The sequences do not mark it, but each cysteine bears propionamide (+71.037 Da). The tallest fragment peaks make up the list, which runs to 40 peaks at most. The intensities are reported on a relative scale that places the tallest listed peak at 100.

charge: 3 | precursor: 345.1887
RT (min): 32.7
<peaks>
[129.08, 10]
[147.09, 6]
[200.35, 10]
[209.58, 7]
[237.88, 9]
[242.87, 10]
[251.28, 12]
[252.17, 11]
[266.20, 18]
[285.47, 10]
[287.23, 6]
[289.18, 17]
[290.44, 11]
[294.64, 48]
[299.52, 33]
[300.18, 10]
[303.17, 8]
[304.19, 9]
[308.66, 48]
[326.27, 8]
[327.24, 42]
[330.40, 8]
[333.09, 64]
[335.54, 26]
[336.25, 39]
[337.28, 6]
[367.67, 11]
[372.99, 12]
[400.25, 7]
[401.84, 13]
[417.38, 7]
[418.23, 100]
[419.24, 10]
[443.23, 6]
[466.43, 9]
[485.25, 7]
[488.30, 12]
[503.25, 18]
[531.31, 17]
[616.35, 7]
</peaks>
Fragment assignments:
147.09 y1 +K
289.18 y3 +AA
418.23 y4 +E
209.58 y4^2+
531.31 y5 +I
266.20 y5^2+
503.25 b5
616.35 b6 +I
308.66 b6^2+
129.08 y1-18
485.25 b5-18
287.23 a3
419.24 y4 iso1
Top hit: AKN[Deamidated]STIEAAK - 95%
Error: -0.8 ppm
Protein: Aldehyde-alcohol dehydrogenase (adhE1, Q184F6)
Position in protein: 147-156
Observed mass: 1032.544 Da
Order taken from the database: A1-T5

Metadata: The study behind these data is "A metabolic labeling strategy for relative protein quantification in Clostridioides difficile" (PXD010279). Organism(s): Clostridioides difficile 630. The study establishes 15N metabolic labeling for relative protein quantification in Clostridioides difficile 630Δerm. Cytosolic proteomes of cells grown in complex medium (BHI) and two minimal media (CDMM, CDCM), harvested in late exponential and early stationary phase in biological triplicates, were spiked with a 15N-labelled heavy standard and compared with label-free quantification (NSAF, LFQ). Sample details: strain: 630Δerm; material: cells; extract: cytosolic protein fraction; medium: brain heart infusion (BHI) complex medium; time: late exponential phase; internal standard: 15N-labelled cells grown on 15N-CDCM. The digestion used trypsin. Fragmentation was carried out by CID, with LTQ Orbitrap Velos as the instrument. MS2 resolution: low (0.5 m/z tolerance).